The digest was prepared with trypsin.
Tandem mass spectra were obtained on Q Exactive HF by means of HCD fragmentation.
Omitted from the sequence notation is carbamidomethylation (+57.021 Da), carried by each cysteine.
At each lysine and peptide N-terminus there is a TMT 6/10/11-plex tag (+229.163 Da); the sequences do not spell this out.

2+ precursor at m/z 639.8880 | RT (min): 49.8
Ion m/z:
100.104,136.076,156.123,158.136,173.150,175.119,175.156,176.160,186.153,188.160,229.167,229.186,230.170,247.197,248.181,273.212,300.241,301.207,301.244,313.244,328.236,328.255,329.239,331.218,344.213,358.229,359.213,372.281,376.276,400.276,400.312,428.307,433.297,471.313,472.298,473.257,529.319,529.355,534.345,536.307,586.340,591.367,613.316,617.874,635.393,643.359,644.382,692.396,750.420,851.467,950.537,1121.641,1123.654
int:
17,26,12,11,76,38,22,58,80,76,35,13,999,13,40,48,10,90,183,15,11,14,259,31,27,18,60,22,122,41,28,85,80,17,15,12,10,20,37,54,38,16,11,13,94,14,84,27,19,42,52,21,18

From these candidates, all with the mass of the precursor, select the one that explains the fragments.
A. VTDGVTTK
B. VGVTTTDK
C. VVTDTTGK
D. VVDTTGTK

Answer: C, VVTDTTGK. The number of matched b and y ions is 3 for A, 3 for B, 11 for C and 8 for D.

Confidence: 99%
Peak assignments: 230.170 -> intact tag; 301.244 -> a1; 329.239 -> b1; 376.276 -> y1; 400.312 -> a2; 428.307 -> b2; 433.297 -> y2; 529.355 -> b3; 534.345 -> y3; 635.393 -> y4; 644.382 -> b4; 750.420 -> y5; 851.467 -> y6; 950.537 -> y7